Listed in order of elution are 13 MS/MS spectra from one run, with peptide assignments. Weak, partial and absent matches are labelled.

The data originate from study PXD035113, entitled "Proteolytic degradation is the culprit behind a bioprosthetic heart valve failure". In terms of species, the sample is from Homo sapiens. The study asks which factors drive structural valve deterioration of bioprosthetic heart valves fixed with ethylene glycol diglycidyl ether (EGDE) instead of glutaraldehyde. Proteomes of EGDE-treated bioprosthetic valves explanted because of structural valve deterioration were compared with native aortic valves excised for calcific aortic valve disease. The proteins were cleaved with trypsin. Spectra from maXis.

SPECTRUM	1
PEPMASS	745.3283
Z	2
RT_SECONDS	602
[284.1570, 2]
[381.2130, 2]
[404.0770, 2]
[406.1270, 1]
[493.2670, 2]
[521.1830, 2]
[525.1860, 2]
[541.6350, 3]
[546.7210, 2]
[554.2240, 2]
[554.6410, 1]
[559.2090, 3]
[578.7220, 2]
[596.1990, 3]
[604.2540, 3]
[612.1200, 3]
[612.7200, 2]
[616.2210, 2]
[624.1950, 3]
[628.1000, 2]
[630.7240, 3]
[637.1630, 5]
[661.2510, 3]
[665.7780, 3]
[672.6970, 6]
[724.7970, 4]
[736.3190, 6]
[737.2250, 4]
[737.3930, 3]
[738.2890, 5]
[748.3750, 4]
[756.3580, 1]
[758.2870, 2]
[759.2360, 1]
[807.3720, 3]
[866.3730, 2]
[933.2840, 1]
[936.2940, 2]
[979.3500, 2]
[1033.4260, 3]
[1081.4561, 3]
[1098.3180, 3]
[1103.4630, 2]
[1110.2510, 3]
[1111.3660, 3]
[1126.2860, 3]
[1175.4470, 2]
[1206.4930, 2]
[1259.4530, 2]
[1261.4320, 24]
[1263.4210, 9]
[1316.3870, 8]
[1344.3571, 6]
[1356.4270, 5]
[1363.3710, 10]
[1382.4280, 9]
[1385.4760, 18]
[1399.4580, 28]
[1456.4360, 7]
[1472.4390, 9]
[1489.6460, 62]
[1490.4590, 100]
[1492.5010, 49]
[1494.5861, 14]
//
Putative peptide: SPVVQDC(+57.02)YHGDGR (probable, 90%)
Assignments: {"b3": 284.1570, "y9^2": 554.2240, "parent-H2O^2": 736.3190, "y8": 979.3500, "y10": 1206.4930, "parent": 1489.6460}

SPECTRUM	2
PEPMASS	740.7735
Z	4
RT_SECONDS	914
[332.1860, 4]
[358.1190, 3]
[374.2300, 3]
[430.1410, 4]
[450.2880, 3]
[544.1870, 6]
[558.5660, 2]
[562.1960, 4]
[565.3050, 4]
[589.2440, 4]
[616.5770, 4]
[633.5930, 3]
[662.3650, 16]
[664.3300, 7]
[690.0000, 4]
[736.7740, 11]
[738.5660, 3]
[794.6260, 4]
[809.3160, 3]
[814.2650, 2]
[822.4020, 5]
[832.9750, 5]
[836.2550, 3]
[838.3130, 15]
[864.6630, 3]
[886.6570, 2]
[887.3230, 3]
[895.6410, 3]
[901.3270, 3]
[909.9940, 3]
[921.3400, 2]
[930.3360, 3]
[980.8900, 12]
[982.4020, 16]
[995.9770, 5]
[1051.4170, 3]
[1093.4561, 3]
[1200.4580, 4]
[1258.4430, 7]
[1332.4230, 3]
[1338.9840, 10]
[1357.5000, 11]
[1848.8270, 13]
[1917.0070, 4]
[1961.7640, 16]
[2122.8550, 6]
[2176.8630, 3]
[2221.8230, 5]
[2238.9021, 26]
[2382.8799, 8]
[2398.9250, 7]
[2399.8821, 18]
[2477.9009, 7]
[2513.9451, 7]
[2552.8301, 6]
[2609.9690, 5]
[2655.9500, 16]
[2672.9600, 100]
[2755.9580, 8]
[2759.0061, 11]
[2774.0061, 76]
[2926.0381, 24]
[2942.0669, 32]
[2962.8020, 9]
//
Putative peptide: DATC(+57.02)NC(+57.02)DYNC(+57.02)QHYM(+15.99)EC(+57.02)C(+57.02)PDFKR (probable, 90%)
Assignments: {"b4-H2O": 430.1410, "y3": 450.2880, "b5-H2O": 544.1870, "b5": 562.1960, "y4": 565.3050, "y5": 662.3650, "y6": 822.4020, "y18^3": 838.3130, "y14^2": 980.8900, "y8-H2O": 1093.4561, "y16-NH3": 2221.8230, "y19-NH3": 2655.9500, "y19": 2672.9600, "y20-H2O": 2755.9580, "y20": 2774.0061}

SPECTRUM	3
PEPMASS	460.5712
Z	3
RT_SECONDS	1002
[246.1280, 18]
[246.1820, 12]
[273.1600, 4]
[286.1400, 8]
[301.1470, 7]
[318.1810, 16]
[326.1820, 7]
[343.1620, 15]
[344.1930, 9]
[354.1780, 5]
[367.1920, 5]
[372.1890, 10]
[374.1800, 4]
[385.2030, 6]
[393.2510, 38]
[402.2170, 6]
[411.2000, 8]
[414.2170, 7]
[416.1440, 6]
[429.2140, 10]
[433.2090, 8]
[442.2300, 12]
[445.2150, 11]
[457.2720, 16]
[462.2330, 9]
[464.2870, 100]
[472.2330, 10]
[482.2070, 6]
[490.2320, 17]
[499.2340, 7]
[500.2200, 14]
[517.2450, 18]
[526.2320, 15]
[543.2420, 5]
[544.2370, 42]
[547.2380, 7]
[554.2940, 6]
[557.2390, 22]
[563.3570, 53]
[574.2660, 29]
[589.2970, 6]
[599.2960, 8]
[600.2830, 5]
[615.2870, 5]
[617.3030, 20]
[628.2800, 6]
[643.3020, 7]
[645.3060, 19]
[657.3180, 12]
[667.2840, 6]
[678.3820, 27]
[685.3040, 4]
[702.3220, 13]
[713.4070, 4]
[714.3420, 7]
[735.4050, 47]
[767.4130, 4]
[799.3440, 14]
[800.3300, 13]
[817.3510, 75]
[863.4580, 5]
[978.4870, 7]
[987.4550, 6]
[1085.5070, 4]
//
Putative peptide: C(+57.02)LKDGAGDVAFVK (secure, 99%)
Assignments: {"a2": 246.1280, "y2": 246.1820, "int DVA": 286.1400, "int VAF": 318.1810, "int AGDV": 343.1620, "int KDGA": 372.1890, "y3": 393.2510, "b3": 402.2170, "int DVAF": 433.2090, "y4": 464.2870, "b4-H2O": 499.2340, "b4-NH3": 500.2200, "b4": 517.2450, "b5-NH3": 557.2390, "y5": 563.3570, "b5": 574.2660, "b12^2": 617.3030, "b6-NH3": 628.2800, "b6": 645.3060, "y6": 678.3820, "b7-NH3": 685.3040, "b7": 702.3220, "y7": 735.4050, "b8-H2O": 799.3440, "b8-NH3": 800.3300, "b8": 817.3510, "y9": 863.4580, "y10": 978.4870, "b10": 987.4550}

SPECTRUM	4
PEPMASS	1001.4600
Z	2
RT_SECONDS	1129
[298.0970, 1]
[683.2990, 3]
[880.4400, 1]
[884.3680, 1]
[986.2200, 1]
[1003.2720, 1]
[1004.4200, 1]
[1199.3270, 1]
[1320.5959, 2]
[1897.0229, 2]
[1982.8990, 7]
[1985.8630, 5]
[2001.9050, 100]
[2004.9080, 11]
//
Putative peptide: C(+57.02)HSANLNGVYYSGPYTAK (uncertain, 60%)
Assignments: {"b2": 298.0970, "b6": 683.2990, "b16-NH3^2": 884.3680, "parent": 2001.9050}

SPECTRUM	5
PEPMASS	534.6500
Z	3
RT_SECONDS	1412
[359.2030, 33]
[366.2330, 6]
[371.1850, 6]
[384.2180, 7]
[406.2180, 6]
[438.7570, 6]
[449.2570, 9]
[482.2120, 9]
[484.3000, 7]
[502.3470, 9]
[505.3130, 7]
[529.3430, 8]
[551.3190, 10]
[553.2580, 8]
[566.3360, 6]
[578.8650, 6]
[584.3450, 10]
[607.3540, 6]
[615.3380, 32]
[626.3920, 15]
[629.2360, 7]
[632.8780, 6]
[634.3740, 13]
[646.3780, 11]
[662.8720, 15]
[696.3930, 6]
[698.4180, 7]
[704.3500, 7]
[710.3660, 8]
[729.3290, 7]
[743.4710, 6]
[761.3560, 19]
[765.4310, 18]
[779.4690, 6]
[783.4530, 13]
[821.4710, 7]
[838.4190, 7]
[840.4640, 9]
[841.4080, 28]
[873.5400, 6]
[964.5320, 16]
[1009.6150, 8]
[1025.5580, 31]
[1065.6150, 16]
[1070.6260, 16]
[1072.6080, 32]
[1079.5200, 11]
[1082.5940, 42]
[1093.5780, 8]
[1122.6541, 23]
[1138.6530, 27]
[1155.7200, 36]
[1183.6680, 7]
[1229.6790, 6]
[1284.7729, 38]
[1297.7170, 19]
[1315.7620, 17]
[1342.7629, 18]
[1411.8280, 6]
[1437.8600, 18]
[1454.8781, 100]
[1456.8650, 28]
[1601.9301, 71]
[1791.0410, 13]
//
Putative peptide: FGLEKRQGALELIK (probable, 90%)
Assignments: {"y9-H2O^2": 505.3130, "b11^2": 615.3380, "y11-NH3^2": 634.3740, "b12-H2O^2": 662.8720, "y7": 743.4710, "y9-H2O": 1009.6150, "y10": 1155.7200, "b11": 1229.6790, "y11": 1284.7729, "b12": 1342.7629, "y13-NH3": 1437.8600, "y13": 1454.8781}

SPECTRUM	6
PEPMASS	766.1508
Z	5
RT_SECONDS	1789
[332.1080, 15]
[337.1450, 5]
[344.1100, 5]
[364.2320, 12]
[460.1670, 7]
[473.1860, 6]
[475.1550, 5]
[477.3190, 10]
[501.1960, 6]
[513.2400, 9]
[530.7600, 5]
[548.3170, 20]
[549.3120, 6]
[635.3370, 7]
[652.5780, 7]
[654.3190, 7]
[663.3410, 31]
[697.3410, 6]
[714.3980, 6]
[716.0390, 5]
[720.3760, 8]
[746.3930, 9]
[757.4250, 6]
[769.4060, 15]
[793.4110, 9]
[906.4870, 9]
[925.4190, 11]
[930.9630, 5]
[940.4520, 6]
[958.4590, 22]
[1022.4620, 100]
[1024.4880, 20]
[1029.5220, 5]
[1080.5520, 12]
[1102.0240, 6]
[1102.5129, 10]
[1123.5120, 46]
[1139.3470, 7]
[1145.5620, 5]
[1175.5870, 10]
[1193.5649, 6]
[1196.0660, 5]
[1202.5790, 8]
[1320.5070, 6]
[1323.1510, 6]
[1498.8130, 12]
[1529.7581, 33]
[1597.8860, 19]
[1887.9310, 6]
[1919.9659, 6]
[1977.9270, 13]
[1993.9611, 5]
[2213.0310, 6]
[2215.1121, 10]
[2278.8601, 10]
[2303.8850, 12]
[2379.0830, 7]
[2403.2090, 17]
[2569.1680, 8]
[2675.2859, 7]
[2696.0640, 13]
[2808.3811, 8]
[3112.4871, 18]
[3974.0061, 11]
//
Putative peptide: SEDAGGAEGETPHMLLRPHVFM(+15.99)PEVTPDM(+15.99)DYLPR (outside chance, 30%); or SEDAGGAEGETPHM(+15.99)LLRPHVFMPEVTPDM(+15.99)DYLPR (outside chance, 25%)
Assignments (best match): {"b3": 332.1080, "b5": 460.1670, "y4": 548.3170, "y5": 663.3410, "y7": 925.4190, "y8-CH4SO": 958.4590, "y8": 1022.4620, "y9": 1123.5120, "b22": 2379.0830}

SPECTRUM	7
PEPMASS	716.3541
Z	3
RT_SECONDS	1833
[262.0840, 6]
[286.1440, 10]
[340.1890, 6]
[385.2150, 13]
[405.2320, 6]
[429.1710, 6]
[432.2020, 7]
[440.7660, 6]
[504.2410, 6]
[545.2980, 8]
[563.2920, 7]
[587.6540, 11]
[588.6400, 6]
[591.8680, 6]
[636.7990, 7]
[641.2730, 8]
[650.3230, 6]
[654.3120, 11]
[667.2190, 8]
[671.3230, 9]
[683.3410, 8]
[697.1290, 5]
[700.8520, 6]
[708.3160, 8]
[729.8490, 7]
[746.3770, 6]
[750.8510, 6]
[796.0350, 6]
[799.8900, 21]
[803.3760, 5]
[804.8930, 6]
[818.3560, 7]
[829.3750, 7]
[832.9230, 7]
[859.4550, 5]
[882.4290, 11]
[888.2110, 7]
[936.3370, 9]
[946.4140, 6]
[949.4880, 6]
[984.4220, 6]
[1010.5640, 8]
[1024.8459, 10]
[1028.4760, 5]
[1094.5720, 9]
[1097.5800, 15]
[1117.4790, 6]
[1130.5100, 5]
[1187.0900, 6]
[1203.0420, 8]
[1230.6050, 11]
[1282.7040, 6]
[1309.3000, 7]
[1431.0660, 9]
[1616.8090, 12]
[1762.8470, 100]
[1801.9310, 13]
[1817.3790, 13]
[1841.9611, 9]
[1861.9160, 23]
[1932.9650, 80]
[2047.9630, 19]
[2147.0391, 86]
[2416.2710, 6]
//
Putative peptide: VDAVFQQEHFFHVFSGPR (probable, 90%)
Assignments: {"b3": 286.1440, "b4": 385.2150, "int HFF": 432.2020, "y5": 563.2920, "y11-H2O^2": 671.3230, "y13-NH3^2": 799.8900, "y10": 1230.6050, "y14": 1762.8470, "y15": 1861.9160, "y16": 1932.9650, "y17": 2047.9630, "parent": 2147.0391}

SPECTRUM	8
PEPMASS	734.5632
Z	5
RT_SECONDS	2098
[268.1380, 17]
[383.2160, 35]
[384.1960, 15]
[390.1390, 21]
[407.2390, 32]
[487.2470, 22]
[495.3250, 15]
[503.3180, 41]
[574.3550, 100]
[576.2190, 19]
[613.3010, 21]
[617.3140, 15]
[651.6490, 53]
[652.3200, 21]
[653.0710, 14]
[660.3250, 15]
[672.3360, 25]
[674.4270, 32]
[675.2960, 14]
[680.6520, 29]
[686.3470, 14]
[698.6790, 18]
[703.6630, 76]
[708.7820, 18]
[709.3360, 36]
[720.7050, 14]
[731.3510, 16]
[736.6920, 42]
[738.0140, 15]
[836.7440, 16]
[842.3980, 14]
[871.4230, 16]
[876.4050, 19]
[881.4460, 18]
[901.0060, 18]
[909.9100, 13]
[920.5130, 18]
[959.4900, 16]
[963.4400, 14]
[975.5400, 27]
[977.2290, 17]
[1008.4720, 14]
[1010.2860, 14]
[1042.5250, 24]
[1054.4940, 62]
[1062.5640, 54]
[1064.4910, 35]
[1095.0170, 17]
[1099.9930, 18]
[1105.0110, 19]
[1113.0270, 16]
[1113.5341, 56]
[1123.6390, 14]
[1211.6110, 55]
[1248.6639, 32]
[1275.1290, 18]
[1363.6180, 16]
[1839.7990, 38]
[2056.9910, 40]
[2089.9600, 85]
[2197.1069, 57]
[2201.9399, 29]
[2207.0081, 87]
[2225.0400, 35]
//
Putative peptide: LGVHPLSC(+57.02)HGWVLGEHGDSSVPVWSGMNVAGVSLK (probable, 90%)
Assignments: {"b4": 407.2390, "y5": 503.3180, "y6": 574.3550, "b12^2": 672.3360, "b20^3": 709.3360, "b16-H2O^2": 881.4460, "y10": 975.5400, "b20-H2O^2": 1054.4940, "y11": 1062.5640, "b21^2": 1113.0270, "y12": 1248.6639, "b21-H2O": 2207.0081, "b21": 2225.0400}

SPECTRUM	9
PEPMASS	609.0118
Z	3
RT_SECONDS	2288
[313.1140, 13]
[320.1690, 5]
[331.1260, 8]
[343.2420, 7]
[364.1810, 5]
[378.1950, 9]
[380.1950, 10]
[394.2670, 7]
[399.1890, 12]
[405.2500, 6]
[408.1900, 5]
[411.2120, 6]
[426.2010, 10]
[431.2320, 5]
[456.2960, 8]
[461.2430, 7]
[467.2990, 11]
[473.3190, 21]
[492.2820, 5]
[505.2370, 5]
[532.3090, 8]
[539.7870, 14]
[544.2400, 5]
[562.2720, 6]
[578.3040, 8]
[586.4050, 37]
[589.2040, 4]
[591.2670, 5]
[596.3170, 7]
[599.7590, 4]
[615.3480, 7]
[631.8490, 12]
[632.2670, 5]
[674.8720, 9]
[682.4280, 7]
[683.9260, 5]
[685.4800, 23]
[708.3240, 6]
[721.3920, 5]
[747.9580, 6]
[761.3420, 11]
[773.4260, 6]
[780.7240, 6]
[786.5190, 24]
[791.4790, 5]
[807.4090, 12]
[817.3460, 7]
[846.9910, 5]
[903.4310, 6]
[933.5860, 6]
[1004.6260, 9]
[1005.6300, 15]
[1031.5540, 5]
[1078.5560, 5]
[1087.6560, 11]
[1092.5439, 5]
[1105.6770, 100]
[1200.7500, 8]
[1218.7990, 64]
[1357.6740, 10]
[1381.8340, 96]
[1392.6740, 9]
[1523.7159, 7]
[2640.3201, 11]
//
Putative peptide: ENSLYLTAFTVIGIRK (secure, 99%)
Assignments: {"b3-H2O": 313.1140, "b3": 331.1260, "y6^2": 343.2420, "b4-H2O": 426.2010, "y4-NH3": 456.2960, "y8^2": 467.2990, "y4": 473.3190, "y5": 586.4050, "y6": 685.4800, "y13^2": 747.9580, "y7": 786.5190, "y14^2": 791.4790, "y8": 933.5860, "y9": 1004.6260, "y10-H2O": 1087.6560, "y10": 1105.6770, "y11-H2O": 1200.7500, "y12": 1381.8340}

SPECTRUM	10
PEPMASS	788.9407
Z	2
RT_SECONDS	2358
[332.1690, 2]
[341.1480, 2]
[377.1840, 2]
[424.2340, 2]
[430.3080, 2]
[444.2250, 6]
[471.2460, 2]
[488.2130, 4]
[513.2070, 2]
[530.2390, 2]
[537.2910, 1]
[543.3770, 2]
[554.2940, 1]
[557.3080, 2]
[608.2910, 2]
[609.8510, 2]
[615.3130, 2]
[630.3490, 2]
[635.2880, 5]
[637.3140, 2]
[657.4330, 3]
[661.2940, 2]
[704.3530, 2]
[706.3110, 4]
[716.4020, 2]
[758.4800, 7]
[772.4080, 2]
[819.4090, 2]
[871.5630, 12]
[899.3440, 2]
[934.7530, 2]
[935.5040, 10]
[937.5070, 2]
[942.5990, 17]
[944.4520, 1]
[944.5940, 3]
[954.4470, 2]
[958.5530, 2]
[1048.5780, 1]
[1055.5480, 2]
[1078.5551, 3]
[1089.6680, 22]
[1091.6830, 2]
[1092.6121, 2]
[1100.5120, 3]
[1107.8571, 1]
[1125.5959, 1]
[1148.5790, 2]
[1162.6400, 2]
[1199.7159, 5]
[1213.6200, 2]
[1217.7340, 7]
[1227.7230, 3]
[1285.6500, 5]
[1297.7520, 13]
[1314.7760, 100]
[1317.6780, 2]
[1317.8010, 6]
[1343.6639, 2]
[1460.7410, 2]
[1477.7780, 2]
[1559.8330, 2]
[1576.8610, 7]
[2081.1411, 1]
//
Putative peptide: FDPQFALTNIAVLK (secure, 99%)
Assignments: {"int DPQ": 341.1480, "y4": 430.3080, "int PQFA": 444.2250, "b4": 488.2130, "y5": 543.3770, "int PQFAL": 557.3080, "b5": 635.2880, "y6": 657.4330, "b6": 706.3110, "y7": 758.4800, "b7": 819.4090, "y8": 871.5630, "y9": 942.5990, "y10": 1089.6680, "y11-H2O": 1199.7159, "y11": 1217.7340, "y12-NH3": 1297.7520, "y12": 1314.7760, "b12": 1317.6780}

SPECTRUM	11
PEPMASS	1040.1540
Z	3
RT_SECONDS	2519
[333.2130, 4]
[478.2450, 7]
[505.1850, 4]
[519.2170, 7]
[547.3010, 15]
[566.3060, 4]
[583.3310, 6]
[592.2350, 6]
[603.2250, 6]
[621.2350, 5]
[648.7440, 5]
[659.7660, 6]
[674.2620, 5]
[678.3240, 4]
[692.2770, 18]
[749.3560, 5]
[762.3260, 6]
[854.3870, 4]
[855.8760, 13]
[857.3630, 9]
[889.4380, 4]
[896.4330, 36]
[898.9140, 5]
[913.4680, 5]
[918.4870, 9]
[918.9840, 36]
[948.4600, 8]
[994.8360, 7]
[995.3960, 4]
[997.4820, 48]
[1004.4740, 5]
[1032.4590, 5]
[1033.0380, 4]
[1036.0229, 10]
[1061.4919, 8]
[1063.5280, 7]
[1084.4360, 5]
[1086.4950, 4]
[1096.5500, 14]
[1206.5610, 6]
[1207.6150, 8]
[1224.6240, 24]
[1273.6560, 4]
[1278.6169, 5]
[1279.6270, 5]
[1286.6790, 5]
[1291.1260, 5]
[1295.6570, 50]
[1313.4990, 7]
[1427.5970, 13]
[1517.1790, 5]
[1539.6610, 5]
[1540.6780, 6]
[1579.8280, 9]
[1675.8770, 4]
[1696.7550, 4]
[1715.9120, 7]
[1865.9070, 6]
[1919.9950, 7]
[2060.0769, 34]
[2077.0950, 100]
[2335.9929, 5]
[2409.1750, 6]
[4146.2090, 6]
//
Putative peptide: EMMQTAMQNTM(+15.99)LINGIAQVTFDSETAVK (favoured, 65%); or EMMQTAM(+15.99)QNTMLINGIAQVTFDSETAVK (outside chance, 25%)
Assignments (best match): {"y5": 547.3010, "b5-H2O": 603.2250, "b5": 621.2350, "b6-H2O": 674.2620, "b6": 692.2770, "y7": 749.3560, "y8": 896.4330, "y9": 997.4820, "y10": 1096.5500, "y11": 1224.6240, "y12-NH3": 1278.6169, "y12-NH3+i": 1279.6270, "y24-H2O^2": 1291.1260, "y12": 1295.6570, "b11": 1313.4990, "b13": 1539.6610, "y22-H2O": 2409.1750}

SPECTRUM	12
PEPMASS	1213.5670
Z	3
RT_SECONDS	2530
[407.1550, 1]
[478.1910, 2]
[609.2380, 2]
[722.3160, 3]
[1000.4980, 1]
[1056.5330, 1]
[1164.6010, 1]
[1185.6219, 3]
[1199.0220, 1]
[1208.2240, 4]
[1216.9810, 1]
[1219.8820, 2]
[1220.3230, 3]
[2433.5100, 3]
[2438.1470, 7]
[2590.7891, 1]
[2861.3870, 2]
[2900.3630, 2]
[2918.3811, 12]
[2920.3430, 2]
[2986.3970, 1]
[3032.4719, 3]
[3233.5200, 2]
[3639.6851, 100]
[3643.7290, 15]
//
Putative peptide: NEYAMIGNNMITC(+57.02)INGIWTELPM(+15.99)C(+57.02)VATHQLK (outside chance, 35%); or NEYAMIGNNM(+15.99)ITC(+57.02)INGIWTELPMC(+57.02)VATHQLK (outside chance, 25%)
Assignments (best match): {"b3": 407.1550, "b4": 478.1910, "b5": 609.2380, "b6": 722.3160, "y25-NH3": 2900.3630}

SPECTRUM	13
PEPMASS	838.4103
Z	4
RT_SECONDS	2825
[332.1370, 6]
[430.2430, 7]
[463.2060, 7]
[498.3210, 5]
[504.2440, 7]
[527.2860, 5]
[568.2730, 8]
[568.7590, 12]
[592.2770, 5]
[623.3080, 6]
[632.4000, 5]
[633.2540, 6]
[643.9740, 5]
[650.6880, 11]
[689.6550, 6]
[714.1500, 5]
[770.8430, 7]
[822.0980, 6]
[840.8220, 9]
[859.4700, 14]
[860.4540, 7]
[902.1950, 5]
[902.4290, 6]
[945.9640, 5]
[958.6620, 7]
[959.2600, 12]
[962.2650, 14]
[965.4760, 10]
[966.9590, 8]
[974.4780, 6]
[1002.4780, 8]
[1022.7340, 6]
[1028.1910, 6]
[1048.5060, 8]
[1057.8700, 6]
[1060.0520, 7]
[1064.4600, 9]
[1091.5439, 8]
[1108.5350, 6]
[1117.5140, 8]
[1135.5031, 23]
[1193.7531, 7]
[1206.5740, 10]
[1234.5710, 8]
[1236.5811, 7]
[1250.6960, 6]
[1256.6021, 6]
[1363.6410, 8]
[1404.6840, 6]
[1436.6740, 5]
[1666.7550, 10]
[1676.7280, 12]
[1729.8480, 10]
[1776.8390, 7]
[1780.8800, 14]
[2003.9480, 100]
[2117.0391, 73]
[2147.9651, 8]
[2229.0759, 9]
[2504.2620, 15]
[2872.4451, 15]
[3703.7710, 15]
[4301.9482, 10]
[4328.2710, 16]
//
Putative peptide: DFGTHYITEAVLGGIYEYTLVMNKEAMER (uncertain, 60%)
Assignments: {"y17^2": 1002.4780, "b9": 1064.4600, "b10": 1135.5031, "a11": 1206.5740, "b11": 1234.5710, "b13": 1404.6840, "y14": 1776.8390, "y17": 2003.9480, "y18": 2117.0391}